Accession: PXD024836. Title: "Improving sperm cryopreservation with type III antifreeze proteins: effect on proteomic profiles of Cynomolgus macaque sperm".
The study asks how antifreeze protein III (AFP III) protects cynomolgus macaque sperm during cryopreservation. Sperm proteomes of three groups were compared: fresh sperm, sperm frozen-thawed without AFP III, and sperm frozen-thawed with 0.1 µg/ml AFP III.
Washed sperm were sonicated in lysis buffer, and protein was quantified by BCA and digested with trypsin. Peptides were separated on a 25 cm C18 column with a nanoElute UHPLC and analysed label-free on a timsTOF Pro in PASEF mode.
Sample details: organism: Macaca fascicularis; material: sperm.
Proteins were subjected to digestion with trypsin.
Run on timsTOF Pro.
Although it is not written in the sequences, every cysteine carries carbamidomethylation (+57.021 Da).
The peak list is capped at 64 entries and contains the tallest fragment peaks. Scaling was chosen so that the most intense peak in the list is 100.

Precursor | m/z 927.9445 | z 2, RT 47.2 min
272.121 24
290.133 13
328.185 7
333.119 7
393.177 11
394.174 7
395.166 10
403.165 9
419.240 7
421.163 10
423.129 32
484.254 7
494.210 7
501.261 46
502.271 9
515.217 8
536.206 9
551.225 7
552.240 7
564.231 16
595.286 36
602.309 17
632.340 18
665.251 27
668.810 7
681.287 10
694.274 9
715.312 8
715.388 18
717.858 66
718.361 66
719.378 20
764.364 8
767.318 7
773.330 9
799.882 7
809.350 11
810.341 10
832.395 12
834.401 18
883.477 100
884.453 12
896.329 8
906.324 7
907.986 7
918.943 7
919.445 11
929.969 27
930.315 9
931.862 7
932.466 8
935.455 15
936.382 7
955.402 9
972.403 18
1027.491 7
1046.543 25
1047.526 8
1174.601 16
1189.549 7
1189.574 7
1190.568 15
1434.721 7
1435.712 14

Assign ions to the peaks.
mz,ion
272.121,b3-H2O
290.133,b3
393.177,a4
403.165,b4-H2O
421.163,b4
501.261,y4
552.240,PYQY internal
602.309,y5
681.287,b6
715.388,y6
717.858,y12++
718.361,y12++ 13C
809.350,b7
883.477,y8
918.943,precursor-H2O++
919.445,precursor-NH3++
972.403,b8
1046.543,y9
1174.601,y10
1434.721,y12

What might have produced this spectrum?
1. TSTMPYQYPALTPEQK [0.99]

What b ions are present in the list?
b3, b4, b6, b7 and b8.

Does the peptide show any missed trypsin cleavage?
It has none.